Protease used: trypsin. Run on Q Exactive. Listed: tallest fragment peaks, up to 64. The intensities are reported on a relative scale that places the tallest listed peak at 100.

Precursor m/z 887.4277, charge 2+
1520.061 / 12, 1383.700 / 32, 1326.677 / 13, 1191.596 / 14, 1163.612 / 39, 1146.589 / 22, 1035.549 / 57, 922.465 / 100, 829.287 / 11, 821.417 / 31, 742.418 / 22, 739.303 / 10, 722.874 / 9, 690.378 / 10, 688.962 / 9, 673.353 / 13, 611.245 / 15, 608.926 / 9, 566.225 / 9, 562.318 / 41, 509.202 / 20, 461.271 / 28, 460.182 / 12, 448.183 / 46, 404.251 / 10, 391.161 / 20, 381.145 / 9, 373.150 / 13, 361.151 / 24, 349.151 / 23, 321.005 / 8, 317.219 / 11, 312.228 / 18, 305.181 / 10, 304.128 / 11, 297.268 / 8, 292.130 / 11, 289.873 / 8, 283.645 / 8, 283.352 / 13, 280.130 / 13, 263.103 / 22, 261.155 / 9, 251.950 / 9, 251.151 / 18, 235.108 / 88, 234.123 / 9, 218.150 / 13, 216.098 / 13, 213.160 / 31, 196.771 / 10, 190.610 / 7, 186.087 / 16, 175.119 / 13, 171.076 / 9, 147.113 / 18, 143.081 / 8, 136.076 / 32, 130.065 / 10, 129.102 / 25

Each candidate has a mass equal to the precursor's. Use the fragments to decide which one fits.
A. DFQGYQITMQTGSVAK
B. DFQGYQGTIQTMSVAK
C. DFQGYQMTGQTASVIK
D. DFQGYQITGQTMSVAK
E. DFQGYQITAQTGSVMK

A fits best.

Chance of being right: 99%
Fragment annotation: 922.465 y_9, 235.108 a_2, 1035.549 y_10, 448.183 b_4, 562.318 y_6, 1163.612 y_11, 136.076 Y immonium, 1383.700 y_13, 821.417 y_8, 461.271 y_5, 129.102 y_1-H2O, 361.151 internal TMQ, 349.151 internal QGY, 263.103 b_2, 1146.589 y_11-NH3, 391.161 b_3, 147.113 y_1, 186.087 internal QG, 611.245 b_5, 373.150 b_3-H2O, 218.150 y_2, 673.353 y_7-NH3, 1326.677 y_12, 292.130 internal YQ, 317.219 y_3, 739.303 b_6, 690.378 y_7, 404.251 y_4